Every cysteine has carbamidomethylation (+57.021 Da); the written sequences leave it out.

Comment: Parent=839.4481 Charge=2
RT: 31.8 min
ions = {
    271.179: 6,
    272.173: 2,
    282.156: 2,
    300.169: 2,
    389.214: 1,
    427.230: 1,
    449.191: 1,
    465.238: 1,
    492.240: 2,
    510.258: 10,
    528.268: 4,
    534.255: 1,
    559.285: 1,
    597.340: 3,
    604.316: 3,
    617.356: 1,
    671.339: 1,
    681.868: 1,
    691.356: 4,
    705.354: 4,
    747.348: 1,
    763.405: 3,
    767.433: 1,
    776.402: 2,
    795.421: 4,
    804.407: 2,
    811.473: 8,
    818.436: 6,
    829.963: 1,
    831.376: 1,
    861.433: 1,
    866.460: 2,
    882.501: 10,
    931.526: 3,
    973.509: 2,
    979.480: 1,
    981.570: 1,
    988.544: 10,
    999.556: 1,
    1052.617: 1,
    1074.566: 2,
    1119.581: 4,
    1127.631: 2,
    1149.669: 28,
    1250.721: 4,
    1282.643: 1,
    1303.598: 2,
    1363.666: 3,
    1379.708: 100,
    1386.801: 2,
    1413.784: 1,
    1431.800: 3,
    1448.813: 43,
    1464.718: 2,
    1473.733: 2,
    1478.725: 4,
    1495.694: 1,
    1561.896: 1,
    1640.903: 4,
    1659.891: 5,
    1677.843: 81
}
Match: AAGVPYMGLLTSQGANK
Estimated confidence: probable, 90%
Other candidates: -
PTMs: none | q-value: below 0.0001 | Residues whose order the peaks leave open: A1-V4, S12-Q13, G14-K17
Annotation: y13 1379.708; y10 988.544; y8 818.436; y7 705.354; y11 1119.581; y9 931.526; b11 1074.566; b10 973.509; y12 1282.643; y4 389.214; b8 747.348; b6 559.285

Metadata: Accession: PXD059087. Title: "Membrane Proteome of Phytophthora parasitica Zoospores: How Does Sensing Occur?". The origin of the sample is Phytophthora nicotianae. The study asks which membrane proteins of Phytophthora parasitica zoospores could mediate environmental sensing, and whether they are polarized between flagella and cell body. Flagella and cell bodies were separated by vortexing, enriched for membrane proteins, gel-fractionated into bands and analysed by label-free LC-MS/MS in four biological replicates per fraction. Sample details: material: zoospore flagella membrane fraction; time: zoospore stage; medium: V8 liquid medium, then 2% water agar for 7 days, zoospores released in water; extract: membrane-enriched (Mem-PER), SDS-PAGE gel band in-gel tryptic digest. Proteins were cut into peptides with trypsin. The instrument in this experiment was timsTOF Pro.